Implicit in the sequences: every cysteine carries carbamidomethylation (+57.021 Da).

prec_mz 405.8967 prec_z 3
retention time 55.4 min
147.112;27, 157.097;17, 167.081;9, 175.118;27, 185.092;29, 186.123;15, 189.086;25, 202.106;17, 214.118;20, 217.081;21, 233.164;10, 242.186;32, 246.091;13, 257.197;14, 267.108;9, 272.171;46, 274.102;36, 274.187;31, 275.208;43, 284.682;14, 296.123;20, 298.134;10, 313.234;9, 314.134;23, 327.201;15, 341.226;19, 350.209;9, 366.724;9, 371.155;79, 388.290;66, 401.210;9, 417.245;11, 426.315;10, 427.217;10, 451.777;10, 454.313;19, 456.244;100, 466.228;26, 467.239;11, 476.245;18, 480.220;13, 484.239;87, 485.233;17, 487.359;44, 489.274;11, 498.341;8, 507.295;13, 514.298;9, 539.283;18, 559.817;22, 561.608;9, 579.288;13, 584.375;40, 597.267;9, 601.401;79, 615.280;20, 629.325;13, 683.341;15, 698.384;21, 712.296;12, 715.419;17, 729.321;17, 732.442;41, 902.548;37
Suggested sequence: PSEGLMNVLKK - high
PTMs: none; Formula: C53H94N14O16S; Mass error: -0.8 ppm; Share of listed intensity explained: 71%; Cleavages seen: 10 of 10; From protein: Calcyclin-binding protein (CACYBP, Q9HB71); Position in protein: 187-197; Species: Homo sapiens; Neutral mass: 1214.668 Da
Annotated peaks: y1 = 147.112, y2 = 275.208, y3 = 388.290, y4 = 487.359, y5 = 601.401, y6 = 732.442, y6++ = 366.724, y8 = 902.548, y8++ = 451.777, y10++ = 559.817, b2 = 185.092, b3 = 314.134, b4 = 371.155, b5 = 484.239, b6 = 615.280, b7 = 729.321, y2-H2O = 257.197, y5-NH3 = 584.375, y6-NH3 = 715.419, y9-H2O++ = 507.295, b2-H2O = 167.081, b3-H2O = 296.123, b5-H2O = 466.228, b6-H2O = 597.267, b7-NH3 = 712.296, a2 = 157.097, a5 = 456.244, int. NV-CO = 186.123, int. SE-CO = 189.086, int. NV = 214.118, int. SE = 217.081, int. LK = 242.186, int. MN = 246.091, int. SEG = 274.102, int. NVL = 327.201

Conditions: Source organism: Homo sapiens. Fragmentation | HCD.